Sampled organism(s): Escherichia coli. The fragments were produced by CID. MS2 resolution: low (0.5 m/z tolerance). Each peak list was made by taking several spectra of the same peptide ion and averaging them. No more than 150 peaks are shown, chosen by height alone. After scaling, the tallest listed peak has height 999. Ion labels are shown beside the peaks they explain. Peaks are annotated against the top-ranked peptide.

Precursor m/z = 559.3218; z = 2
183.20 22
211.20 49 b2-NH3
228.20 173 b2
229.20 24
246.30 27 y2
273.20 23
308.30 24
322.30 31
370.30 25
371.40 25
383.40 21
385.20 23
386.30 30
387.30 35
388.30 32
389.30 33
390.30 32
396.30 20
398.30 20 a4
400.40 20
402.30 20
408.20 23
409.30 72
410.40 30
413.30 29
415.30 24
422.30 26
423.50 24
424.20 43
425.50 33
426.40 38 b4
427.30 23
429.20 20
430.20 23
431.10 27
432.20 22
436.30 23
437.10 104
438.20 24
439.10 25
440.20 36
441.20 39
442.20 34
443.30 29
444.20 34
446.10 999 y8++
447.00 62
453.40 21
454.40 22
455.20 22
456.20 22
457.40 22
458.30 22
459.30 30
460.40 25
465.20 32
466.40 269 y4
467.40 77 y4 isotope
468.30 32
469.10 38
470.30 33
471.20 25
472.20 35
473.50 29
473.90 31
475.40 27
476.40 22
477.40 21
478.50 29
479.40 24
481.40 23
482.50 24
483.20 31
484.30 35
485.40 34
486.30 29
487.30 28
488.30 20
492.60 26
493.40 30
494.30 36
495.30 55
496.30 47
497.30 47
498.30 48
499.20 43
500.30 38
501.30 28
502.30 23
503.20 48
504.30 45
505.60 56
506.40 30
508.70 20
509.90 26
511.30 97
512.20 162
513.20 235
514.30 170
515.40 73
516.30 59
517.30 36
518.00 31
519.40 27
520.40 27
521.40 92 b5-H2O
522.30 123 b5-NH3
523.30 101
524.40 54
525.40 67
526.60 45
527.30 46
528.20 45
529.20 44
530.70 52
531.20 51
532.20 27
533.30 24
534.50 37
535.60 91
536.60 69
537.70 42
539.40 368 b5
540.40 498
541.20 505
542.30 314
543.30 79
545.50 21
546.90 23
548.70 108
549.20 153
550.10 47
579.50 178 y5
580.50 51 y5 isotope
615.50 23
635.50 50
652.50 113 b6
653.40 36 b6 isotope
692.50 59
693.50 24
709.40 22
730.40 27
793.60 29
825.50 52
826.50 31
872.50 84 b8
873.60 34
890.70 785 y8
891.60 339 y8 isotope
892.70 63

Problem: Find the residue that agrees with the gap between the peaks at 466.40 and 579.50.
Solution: Spacing 113.10 -> leucine or isoleucine (L/I), residue mass 113.08.

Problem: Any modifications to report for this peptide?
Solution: Negative.

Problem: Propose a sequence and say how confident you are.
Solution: LNPTLLGYAR - firm, 99%

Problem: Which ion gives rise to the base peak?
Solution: At m/z 446.10: y8++, corresponding to the last 8 residues (PTLLGYAR), charge 2+.

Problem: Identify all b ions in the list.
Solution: b2, b4, b5, b6 and b8.

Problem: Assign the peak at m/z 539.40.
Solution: The peak at m/z 539.40 is assigned to b5, which represents the first 5 residues (LNPTL), charge 1+.

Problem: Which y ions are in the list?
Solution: y2, y4, y5 and y8.